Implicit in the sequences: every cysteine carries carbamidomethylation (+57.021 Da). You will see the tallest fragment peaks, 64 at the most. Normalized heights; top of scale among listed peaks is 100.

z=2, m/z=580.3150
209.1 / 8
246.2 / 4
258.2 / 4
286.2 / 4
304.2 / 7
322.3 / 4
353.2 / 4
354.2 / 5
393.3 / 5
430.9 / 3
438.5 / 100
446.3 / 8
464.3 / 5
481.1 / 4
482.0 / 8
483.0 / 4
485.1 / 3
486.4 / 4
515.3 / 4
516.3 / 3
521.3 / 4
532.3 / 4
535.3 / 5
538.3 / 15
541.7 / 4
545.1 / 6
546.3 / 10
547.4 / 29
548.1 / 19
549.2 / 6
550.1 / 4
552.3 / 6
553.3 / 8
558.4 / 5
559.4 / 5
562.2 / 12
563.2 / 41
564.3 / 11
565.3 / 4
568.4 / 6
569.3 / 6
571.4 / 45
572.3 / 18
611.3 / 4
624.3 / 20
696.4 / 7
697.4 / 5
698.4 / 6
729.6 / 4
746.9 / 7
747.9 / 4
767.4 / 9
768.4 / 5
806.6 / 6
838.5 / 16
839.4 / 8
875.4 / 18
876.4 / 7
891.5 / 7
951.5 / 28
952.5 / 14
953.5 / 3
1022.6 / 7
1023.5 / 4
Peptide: HALAAFTTATR (99%)
Precursor mass error: +0.8 ppm; Source protein: Uncharacterized protein (CHLRE_01g036400v5, A0A2K3E787); Measured neutral mass: 1158.615 Da; Stretches of unproven order: T7-R11
Peak assignments: 209.1 b2+, 258.2 y2-H2O+, 304.2 b3-H2O+, 322.3 b3+, 393.3 b4+, 446.3 b5-H2O+, 464.3 b5+, 532.3 y5-NH3+, 571.4 precursor-H2O++, 611.3 b6+, 696.4 y6+, 767.4 y7+, 768.4 y7+ iso1, 838.5 y8+, 839.4 y8+ iso1, 951.5 y9+, 952.5 y9+ iso1, 1022.6 y10+, 1023.5 y10+ iso1

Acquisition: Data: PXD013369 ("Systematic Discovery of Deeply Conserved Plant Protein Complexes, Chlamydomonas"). The specimen is from Chlamydomonas reinhardtii. Sample details: run type: fraction series; material: whole cells; fraction: 50. The peptides result from digestion with trypsin. The method of fragmentation was CID. Expect fragment mass errors of up to 0.5 m/z.